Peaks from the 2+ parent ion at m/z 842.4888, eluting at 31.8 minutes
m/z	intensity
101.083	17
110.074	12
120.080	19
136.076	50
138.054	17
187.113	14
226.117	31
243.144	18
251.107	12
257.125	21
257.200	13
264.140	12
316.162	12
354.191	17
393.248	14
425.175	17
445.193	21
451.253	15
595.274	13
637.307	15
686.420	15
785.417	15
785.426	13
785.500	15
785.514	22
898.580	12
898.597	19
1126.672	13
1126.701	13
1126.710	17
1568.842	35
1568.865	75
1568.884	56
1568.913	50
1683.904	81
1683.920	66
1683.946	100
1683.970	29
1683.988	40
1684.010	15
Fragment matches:
686.420  y6
785.500  y7 +V
393.248  y7++
898.580  y8 +L
1126.701  y10 +DI
1568.913  y14
316.162  b3 +DVT
445.193  b4 +E
1126.672  b10
187.113  a2
1683.970  precursor
Proposed sequence: DVTEIDILVKNRGVL
Probability correct: 99%
Alternatives: none in contention
Theoretical neutral mass: 1682.9567 Da
Error: +3.8 ppm
Explained intensity: 20%
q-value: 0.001
Protein match: Glycoprotein integral membrane protein 1 (GINM1, Q9NU53)
Measured neutral mass: 1682.963 Da

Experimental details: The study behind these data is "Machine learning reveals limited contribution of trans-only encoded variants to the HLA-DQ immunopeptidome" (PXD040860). The sample was sourced from Homo sapiens. Sample conditions: run type: fraction series; strain: IHW09072; material: HLA-homozygous B lymphoblastoid cells; medium: RPMI with 15% fetal bovine serum and sodium pyruvate; extract: HLA-DQ-bound peptides (SPVL3 antibody affinity eluate); fraction: RP-HPLC fraction 24. No protease was used to prepare these peptides. The experiment used TripleTOF 5600 as its mass spectrometer.